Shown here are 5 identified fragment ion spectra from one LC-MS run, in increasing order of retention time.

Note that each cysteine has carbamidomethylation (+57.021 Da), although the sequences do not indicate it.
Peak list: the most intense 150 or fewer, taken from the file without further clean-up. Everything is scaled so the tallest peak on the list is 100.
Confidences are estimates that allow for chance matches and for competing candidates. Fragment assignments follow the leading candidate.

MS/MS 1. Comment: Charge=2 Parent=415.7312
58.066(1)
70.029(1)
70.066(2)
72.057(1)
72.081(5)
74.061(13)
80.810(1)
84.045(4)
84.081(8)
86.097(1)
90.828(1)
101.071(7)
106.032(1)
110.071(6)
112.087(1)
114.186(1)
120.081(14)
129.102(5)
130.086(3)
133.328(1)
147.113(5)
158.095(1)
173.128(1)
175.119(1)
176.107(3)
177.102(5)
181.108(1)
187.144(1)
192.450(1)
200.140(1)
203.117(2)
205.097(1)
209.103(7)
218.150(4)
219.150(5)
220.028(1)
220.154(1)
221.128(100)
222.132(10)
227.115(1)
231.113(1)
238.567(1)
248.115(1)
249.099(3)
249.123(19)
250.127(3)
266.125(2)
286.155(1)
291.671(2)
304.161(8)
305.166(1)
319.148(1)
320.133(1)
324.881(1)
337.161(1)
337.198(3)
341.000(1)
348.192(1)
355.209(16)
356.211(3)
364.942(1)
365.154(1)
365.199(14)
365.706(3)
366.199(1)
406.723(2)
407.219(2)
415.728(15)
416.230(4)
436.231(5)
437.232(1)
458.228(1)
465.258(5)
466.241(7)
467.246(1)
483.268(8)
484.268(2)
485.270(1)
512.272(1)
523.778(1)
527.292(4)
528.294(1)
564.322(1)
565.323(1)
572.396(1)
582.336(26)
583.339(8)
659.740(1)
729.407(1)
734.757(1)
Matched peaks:
* 147.113 = y1
* 218.150 = y2
* 355.209 = y3
* 483.268 = y4
* 582.336 = y5
* 291.671 = y5(2+)
* 729.407 = y6
* 249.123 = b2
* 348.192 = b3
* 129.102 = y1-18
* 130.086 = y1-17
* 200.140 = y2-18
* 337.198 = y3-18
* 465.258 = y4-18
* 466.241 = y4-17
* 231.113 = b2-18
* 74.061 = a1
* 221.128 = a2
* 406.723 = parent-18(2+)
* 407.219 = parent-17(2+)
* 415.728 = parent(2+)
* 181.108 = internal HA-28
* 209.103 = internal HA
* 266.125 = internal QH
* 337.161 = internal QHA
* 436.231 = internal VQHA
* 72.081 = imm(V)
* 84.045 = imm(Q-17)
* 84.081 = imm(K-17)
* 101.071 = imm(Q)
* 110.071 = imm(H)
* 120.081 = imm(F)
* 222.132 = a2 isotope
* 250.127 = b2 isotope
* 356.211 = y3 isotope
* 416.230 = parent(2+) isotope
* 437.232 = internal VQHA isotope
* 467.246 = y4-17 isotope
* 484.268 = y4 isotope
* 485.270 = y4 2nd isotope
* 583.339 = y5 isotope
Rank 1: TFVQHAK
Confidence in the match: very strong, 99%
Protein's organism: Homo sapiens

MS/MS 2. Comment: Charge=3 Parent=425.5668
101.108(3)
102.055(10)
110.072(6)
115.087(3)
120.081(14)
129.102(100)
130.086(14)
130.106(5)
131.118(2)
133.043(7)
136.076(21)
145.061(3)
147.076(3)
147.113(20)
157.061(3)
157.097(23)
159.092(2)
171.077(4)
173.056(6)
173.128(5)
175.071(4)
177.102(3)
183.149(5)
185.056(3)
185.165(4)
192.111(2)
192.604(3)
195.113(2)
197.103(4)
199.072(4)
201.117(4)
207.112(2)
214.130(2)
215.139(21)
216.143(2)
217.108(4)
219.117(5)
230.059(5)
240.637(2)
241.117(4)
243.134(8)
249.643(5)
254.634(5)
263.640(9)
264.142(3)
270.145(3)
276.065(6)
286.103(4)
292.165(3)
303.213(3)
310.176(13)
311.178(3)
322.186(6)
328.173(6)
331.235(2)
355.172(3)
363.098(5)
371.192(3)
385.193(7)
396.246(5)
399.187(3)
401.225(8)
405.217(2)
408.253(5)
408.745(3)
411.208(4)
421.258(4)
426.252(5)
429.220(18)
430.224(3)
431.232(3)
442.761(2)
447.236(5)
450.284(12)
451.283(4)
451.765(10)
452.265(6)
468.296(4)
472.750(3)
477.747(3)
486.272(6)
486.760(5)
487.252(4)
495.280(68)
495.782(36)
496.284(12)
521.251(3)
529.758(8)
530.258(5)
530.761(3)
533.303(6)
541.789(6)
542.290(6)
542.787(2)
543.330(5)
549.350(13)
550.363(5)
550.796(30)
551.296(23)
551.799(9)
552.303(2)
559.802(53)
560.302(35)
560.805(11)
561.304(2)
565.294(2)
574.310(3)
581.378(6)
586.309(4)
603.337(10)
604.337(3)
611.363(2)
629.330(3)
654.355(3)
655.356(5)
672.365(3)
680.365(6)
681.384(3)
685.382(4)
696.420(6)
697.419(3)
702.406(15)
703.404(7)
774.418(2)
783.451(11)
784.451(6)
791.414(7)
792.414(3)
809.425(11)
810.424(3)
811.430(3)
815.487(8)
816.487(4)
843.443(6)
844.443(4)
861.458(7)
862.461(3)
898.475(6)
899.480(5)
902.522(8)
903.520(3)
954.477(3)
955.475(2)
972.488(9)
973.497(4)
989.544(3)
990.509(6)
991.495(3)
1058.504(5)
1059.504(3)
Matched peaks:
* 147.113 = y1
* 310.176 = y2
* 447.236 = y3
* 603.337 = y4
* 702.406 = y5
* 815.487 = y6
* 408.253 = y6(2+)
* 902.522 = y7
* 451.765 = y7(2+)
* 495.280 = y8(2+)
* 559.802 = y9(2+)
* 157.097 = b1
* 130.086 = y1-17
* 292.165 = y2-18
* 147.076 = y2-17(2+)
* 586.309 = y4-17
* 685.382 = y5-17
* 442.761 = y7-18(2+)
* 486.272 = y8-18(2+)
* 550.796 = y9-18(2+)
* 129.102 = a1
* 157.061 = internal SS-18
* 175.071 = internal SS
* 101.108 = imm(K)
* 102.055 = imm(E)
* 110.072 = imm(H)
* 136.076 = imm(Y)
* 130.106 = a1 isotope
* 311.178 = y2 isotope
* 452.265 = y7(2+) isotope
* 495.782 = y8(2+) isotope
* 496.284 = y8(2+) 2nd isotope
* 551.296 = y9-18(2+) isotope
* 551.799 = y9-18(2+) 2nd isotope
* 552.303 = y9-18(2+) 3rd isotope
* 560.302 = y9(2+) isotope
* 560.805 = y9(2+) 2nd isotope
* 561.304 = y9(2+) 3rd isotope
* 604.337 = y4 isotope
* 703.404 = y5 isotope
* 816.487 = y6 isotope
* 903.520 = y7 isotope
Rank 1: [Carbamyl]-LESSIVRHYK
Confidence in the match: very strong, 99%
Protein's organism: Homo sapiens
Further peaks fit a co-eluting peptide: GRNTPLCDSFVFRK [z=4] - b2 214.130, y2 303.213, b3 328.173, b4 429.220, y3 450.284, y4 549.350, y5 696.420, y6 783.451, y7 898.475, y8 1058.504

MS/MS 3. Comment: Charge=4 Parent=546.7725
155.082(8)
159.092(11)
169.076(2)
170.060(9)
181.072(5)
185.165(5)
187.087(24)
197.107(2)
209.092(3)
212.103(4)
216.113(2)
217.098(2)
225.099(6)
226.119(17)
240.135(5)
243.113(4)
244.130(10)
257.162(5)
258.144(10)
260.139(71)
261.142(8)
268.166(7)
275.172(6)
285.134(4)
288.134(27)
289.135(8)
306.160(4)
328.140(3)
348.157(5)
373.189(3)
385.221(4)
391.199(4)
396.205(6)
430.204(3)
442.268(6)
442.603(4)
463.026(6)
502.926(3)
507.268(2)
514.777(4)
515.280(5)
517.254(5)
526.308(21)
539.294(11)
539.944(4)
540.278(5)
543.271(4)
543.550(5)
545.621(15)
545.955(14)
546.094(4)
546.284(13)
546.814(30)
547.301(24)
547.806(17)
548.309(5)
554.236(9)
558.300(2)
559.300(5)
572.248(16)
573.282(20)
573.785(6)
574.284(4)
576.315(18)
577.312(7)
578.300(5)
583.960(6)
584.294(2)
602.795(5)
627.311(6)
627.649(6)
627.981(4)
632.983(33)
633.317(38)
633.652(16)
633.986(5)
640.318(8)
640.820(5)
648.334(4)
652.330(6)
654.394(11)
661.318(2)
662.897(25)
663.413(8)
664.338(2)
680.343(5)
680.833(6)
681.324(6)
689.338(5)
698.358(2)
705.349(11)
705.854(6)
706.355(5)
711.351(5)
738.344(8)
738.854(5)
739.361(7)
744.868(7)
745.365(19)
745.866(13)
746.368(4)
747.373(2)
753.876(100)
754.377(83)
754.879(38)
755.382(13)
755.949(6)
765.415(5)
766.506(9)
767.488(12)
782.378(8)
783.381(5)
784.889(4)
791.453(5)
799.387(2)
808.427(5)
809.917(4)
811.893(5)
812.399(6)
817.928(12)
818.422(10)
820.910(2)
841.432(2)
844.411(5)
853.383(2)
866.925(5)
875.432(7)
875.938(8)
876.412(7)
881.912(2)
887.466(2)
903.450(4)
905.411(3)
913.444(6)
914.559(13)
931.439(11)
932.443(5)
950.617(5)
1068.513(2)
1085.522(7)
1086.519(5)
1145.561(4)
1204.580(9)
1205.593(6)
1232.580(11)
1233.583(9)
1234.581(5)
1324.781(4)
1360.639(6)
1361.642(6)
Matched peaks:
* 275.172 = y2
* 240.135 = y4(2+)
* 576.315 = y5
* 648.334 = y11(2+)
* 705.349 = y12(2+)
* 753.876 = y13(2+)
* 502.926 = y13(3+)
* 817.928 = y14(2+)
* 875.432 = y15(2+)
* 583.960 = y15(3+)
* 632.983 = y16(3+)
* 288.134 = b2
* 881.912 = b15(2+)
* 257.162 = y2-18
* 258.144 = y2-17
* 744.868 = y13-18(2+)
* 745.365 = y13-17(2+)
* 866.925 = y15-17(2+)
* 844.411 = b14-18(2+)
* 260.139 = a2
* 391.199 = internal FDK
* 159.092 = imm(W)
* 261.142 = a2 isotope
* 289.135 = b2 isotope
* 584.294 = y15(3+) isotope
* 633.317 = y16(3+) isotope
* 633.652 = y16(3+) 2nd isotope
* 633.986 = y16(3+) 3rd isotope
* 705.854 = y12(2+) isotope
* 706.355 = y12(2+) 2nd isotope
* 745.866 = y13-17(2+) isotope
* 746.368 = y13-17(2+) 2nd isotope
* 754.377 = y13(2+) isotope
* 754.879 = y13(2+) 2nd isotope
* 755.382 = y13(2+) 3rd isotope
* 875.938 = y15(2+) isotope
Rank 1: TWFDKPNFNRTNSPGFQK
Confidence in the match: very strong, 99%
Protein's organism: Homo sapiens

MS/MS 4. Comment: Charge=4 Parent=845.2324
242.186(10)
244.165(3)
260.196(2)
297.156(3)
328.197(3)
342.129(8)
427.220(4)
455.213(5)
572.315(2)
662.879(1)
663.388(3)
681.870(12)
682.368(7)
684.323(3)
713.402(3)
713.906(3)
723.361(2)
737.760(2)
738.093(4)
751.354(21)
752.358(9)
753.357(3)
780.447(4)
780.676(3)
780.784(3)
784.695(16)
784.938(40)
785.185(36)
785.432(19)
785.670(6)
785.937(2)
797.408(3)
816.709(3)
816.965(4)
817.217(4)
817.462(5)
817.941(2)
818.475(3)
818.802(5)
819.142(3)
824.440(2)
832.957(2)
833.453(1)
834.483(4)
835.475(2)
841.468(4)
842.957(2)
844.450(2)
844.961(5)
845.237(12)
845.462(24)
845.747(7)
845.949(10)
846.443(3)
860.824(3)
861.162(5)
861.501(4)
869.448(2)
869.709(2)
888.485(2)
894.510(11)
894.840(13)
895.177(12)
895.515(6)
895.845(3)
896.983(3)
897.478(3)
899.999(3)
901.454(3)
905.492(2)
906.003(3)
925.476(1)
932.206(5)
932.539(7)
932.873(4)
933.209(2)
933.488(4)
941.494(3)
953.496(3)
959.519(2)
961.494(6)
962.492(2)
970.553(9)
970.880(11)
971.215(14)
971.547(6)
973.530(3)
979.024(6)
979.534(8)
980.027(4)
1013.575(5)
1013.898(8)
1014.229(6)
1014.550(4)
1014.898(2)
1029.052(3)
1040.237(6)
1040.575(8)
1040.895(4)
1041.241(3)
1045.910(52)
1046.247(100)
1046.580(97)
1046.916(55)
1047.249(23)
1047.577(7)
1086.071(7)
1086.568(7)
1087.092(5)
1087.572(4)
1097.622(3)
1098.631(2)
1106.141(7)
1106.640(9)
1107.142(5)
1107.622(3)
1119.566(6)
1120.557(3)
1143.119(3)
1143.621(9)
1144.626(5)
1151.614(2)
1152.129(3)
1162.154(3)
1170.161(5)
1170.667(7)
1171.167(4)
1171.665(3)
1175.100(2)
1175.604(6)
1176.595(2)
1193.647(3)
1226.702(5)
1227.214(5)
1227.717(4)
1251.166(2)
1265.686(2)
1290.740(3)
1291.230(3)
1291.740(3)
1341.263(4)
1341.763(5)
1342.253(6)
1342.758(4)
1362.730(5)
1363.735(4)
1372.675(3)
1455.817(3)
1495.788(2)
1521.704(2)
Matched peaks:
* 260.196 = y2
* 834.483 = y7
* 1106.141 = y19(2+)
* 737.760 = y19(3+)
* 1170.161 = y20(2+)
* 780.447 = y20(3+)
* 1226.702 = y21(2+)
* 1290.740 = y22(2+)
* 860.824 = y22(3+)
* 1341.263 = y23(2+)
* 894.510 = y23(3+)
* 932.206 = y24(3+)
* 970.553 = y25(3+)
* 1013.575 = y26(3+)
* 1045.910 = y27(3+)
* 816.709 = y28(4+)
* 242.186 = b2
* 816.965 = b14(2+)
* 1097.622 = y19-17(2+)
* 342.129 = internal PED
* 455.213 = internal PEDI
* 684.323 = internal PEDITQ
* 738.093 = y19(3+) isotope
* 780.784 = y20(3+) isotope
* 817.462 = b14(2+) isotope
* 861.162 = y22(3+) isotope
* 861.501 = y22(3+) 2nd isotope
* 894.840 = y23(3+) isotope
* 895.177 = y23(3+) 2nd isotope
* 895.515 = y23(3+) 3rd isotope
* 932.539 = y24(3+) isotope
* 932.873 = y24(3+) 2nd isotope
* 933.209 = y24(3+) 3rd isotope
* 970.880 = y25(3+) isotope
* 971.215 = y25(3+) 2nd isotope
* 971.547 = y25(3+) 3rd isotope
* 1046.247 = y27(3+) isotope
* 1046.580 = y27(3+) 2nd isotope
* 1046.916 = y27(3+) 3rd isotope
* 1106.640 = y19(2+) isotope
* 1107.142 = y19(2+) 2nd isotope
* 1170.667 = y20(2+) isotope
* 1171.167 = y20(2+) 2nd isotope
* 1171.665 = y20(2+) 3rd isotope
* 1227.214 = y21(2+) isotope
* 1227.717 = y21(2+) 2nd isotope
* 1341.763 = y23(2+) isotope
Rank 1: LKPEDITQIQPQQLVLRLRSGEPQTFTLK as its M+1 isotope
Confidence in the match: strong, 90%
Protein's organism: Homo sapiens

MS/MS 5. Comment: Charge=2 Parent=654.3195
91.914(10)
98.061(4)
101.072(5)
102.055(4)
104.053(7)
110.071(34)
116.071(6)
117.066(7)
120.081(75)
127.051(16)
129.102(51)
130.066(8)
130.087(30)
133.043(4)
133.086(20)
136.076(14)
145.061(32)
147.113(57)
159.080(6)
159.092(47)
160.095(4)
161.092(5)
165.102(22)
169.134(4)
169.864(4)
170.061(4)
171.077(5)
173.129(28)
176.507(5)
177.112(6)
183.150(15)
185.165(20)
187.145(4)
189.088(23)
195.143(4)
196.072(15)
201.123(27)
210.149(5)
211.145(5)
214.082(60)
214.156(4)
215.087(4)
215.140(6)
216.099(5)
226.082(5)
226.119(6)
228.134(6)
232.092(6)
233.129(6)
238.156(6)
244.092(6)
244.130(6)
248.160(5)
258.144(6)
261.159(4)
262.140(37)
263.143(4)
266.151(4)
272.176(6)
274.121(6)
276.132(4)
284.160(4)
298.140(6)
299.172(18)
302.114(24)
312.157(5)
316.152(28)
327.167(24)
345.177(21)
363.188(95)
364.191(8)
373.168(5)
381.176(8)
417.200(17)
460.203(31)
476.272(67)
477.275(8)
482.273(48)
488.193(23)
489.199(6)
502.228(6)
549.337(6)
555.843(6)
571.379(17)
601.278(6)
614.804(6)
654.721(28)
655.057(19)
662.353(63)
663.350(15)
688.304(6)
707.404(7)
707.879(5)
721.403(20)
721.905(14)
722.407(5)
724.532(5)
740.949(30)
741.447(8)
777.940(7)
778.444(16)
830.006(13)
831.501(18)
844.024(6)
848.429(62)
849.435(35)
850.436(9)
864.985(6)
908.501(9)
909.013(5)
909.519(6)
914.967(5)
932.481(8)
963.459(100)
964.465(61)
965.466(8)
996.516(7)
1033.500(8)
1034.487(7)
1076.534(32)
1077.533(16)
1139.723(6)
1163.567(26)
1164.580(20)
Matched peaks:
* 147.113 = y1
* 262.140 = y2
* 363.188 = y3
* 476.272 = y4
* 662.353 = y5
* 848.429 = y6
* 963.459 = y7
* 1076.534 = y8
* 1163.567 = y9
* 145.061 = b1
* 232.092 = b2
* 345.177 = b3
* 460.203 = b4
* 129.102 = y1-18
* 130.087 = y1-17
* 244.130 = y2-18
* 214.082 = b2-18
* 327.167 = b3-18
* 117.066 = a1
* 173.129 = internal SL-28
* 187.145 = internal IT-28
* 201.123 = internal SL
* 215.140 = internal IT
* 274.121 = internal DW-28
* 298.140 = internal SLD-18
* 302.114 = internal DW
* 316.152 = internal SLD
* 373.168 = internal WW
* 488.193 = internal DWW
* 502.228 = internal SLDW
* 601.278 = internal LDWW
* 159.092 = imm(W)
* 160.095 = imm(W) isotope
* 215.087 = b2-18 isotope
* 263.143 = y2 isotope
* 364.191 = y3 isotope
* 477.275 = y4 isotope
* 489.199 = internal DWW isotope
* 663.350 = y5 isotope
* 849.435 = y6 isotope
* 850.436 = y6 2nd isotope
* 964.465 = y7 isotope
* 965.466 = y7 2nd isotope
* 1077.533 = y8 isotope
* 1164.580 = y9 isotope
Rank 1: [Carbamyl]-TSLDWWITDK
Confidence in the match: very strong, 99%
Protein's organism: Homo sapiens

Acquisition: The sample material stems from Homo sapiens. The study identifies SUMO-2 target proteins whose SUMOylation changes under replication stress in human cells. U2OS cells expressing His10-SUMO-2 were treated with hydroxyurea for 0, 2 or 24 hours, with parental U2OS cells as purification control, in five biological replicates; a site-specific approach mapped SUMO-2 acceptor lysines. Sample conditions: strain: U2OS; treatment: hydroxyurea; time: 24 h; extract: His10-SUMO-2 conjugate purification (denaturing). Proteolytic enzyme: trypsin. Fragment ions were generated by HCD.